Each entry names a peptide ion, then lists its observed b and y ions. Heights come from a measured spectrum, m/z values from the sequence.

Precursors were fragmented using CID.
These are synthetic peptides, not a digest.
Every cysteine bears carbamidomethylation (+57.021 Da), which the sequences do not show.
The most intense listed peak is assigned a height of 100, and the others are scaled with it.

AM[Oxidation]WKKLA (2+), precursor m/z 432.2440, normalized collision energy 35
203.139 25 y2
219.080 14 b2
323.208 11 y5++
331.234 14 y3
387.720 100 b6++
396.725 43 y6++
405.159 11 b3
459.329 7 y4
645.408 50 y5
661.349 21 b5

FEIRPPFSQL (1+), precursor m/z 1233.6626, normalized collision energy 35
546.303 9 b4
591.314 1 y5
688.366 33 y6
844.468 11 y7
887.477 2 b7
957.552 100 y8
974.509 1 b8
1102.568 6 b9

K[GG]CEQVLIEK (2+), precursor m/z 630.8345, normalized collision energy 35
251.665 1 y4++
276.155 50 y2
301.200 2 y5++
365.229 6 y6++
389.239 56 y3
403.176 23 b2
429.750 2 y7++
436.718 6 b6++
493.260 9 b7++
502.324 69 y4
509.766 6 y8++
532.218 27 b3
557.782 6 b8++
601.392 45 y5
660.277 8 b4
729.451 38 y6
759.345 43 b5
858.493 100 y7
872.429 72 b6
985.514 95 b7
1018.524 33 y8
1114.556 36 b8

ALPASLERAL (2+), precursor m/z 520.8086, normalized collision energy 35
185.128 2 b2
359.240 1 y3
419.743 3 b8++
428.748 100 y8++
455.261 7 b9++
488.283 3 y4
553.334 1 b6
601.367 1 y5
688.399 2 y6
838.478 2 b8
856.489 5 y8
909.515 2 b9

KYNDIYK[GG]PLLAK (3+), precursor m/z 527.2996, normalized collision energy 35
218.150 5 y2
261.121 3 b4++
271.189 14 y5++
292.166 3 b2
317.663 4 b5++
331.234 8 y3
392.258 17 y6++
399.195 2 b6++
406.208 21 b3
444.318 8 y4
473.790 45 y7++
520.264 18 b7++
521.235 47 b4
530.332 2 y8++
541.371 100 y5
568.790 1 b8++
587.845 4 y9++
625.332 6 b9++
634.320 33 b5
644.867 4 y10++
681.874 7 b10++
717.393 10 b11++
726.398 14 y11++
783.509 14 y6
797.383 24 b6
946.572 5 y7
1039.521 3 b7